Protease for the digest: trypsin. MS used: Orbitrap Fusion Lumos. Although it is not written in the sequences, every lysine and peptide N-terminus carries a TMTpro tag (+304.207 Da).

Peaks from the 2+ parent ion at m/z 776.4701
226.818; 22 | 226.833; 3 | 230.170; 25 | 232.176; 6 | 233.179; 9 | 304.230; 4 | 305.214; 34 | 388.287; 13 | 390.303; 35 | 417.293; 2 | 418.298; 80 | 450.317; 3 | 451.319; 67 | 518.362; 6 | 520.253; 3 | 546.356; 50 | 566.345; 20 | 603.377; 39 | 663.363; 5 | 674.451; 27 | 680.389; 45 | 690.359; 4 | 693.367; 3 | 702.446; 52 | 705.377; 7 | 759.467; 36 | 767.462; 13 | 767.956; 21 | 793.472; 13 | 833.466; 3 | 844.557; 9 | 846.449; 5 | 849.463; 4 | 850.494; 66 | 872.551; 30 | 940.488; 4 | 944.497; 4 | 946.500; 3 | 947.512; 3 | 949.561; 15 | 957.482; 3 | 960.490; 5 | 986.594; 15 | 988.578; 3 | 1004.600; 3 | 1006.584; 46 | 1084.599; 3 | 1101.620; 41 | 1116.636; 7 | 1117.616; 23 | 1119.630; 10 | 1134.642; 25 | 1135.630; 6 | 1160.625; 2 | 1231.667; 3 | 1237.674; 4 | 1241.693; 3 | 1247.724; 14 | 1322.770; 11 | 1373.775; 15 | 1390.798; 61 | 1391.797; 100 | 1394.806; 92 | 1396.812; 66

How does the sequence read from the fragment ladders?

The 2+ precursor at m/z 776.4701 corresponds to a neutral mass of 1550.926 Da.

Here is the y series, read from the C-terminus and starting from water plus a proton (19.018):
y1 451.319: +432.301 = K(+304.21)
y2 566.345: +115.026 = D
y3 680.389: +114.044 = N
y4 793.472: +113.083 = L/I
y5 850.494: +57.022 = G
y6 949.561: +99.067 = V
y7 1006.584: +57.023 = G
y8 1134.642: +128.058 = Q
Intact peptide (MH+) less the final y ion: 417.29 = L/I with the terminal +304.21

b ladder (N-terminus first), start = proton (1.007):
b1 418.298: +417.291 = L/I with the terminal +304.21
b2 546.356: +128.058 = Q
b3 603.377: +57.021 = G
b4 702.446: +99.069 = V
b5 759.467: +57.021 = G
b6 872.551: +113.084 = L/I
b7 986.594: +114.043 = N
b8 1101.620: +115.026 = D
Final b -> MH+ less water: 432.30 = K(+304.21)

Match = LQGVGINDK, mass (calc.) = 1550.928 Da. The steps do not tell L from I, so the letters chosen there are not shown by the ladders.

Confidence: very high, 99%
Ion assignments: 451.319 -> y1, 566.345 -> y2, 680.389 -> y3, 793.472 -> y4, 850.494 -> y5, 949.561 -> y6, 1006.584 -> y7, 1134.642 -> y8, 418.298 -> b1, 546.356 -> b2, 603.377 -> b3, 702.446 -> b4, 759.467 -> b5, 872.551 -> b6, 986.594 -> b7, 1101.620 -> b8, 663.363 -> y3-NH3, 833.466 -> y5-NH3, 988.578 -> y7-H2O, 1116.636 -> y8-H2O, 1117.616 -> y8-NH3, 1084.599 -> b8-NH3, 390.303 -> a1, 518.362 -> a2, 674.451 -> a4, 844.557 -> a6, 767.462 -> p-H2O++, 767.956 -> p-NH3++, 305.214 -> tag ion